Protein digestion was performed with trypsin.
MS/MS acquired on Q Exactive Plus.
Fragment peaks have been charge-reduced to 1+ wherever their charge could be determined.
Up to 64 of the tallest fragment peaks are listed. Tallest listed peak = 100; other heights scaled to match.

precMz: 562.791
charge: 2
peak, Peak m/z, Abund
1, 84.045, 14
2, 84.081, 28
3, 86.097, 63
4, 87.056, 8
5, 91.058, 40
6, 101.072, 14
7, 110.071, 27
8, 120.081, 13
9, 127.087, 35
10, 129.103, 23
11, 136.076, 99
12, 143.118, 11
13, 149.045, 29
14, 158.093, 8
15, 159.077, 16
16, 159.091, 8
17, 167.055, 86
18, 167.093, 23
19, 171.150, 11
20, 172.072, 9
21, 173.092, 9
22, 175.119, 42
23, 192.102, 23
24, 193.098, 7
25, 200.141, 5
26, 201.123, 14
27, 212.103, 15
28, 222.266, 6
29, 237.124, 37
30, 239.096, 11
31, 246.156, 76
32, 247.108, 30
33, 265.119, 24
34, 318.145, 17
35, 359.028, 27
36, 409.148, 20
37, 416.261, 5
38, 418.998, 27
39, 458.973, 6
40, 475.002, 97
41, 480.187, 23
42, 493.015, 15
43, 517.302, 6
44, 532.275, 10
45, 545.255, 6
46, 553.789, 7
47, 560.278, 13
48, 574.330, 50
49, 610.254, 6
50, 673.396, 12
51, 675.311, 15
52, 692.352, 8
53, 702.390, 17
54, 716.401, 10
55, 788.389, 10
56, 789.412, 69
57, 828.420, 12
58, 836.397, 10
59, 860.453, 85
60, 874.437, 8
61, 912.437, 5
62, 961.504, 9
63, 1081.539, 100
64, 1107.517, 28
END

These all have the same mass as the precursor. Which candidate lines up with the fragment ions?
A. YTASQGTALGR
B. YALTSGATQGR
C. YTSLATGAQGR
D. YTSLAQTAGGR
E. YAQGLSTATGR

Select A (YTASQGTALGR).

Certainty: secure, 99%
Fragment matches: 84.045: Imm-Q-17; 86.097: Imm-L/I; 101.072: Imm-Q; 136.076: Imm-Y; 158.093: y1-17; 175.119: y1; 237.124: a2; 247.108: b2-18; 265.119: b2; 318.145: b3-18; 416.261: y4; 517.302: y5; 553.789: precursor-18(2+); 574.330: y6; 702.390: y7; 789.412: y8; 860.453: y9; 961.504: y10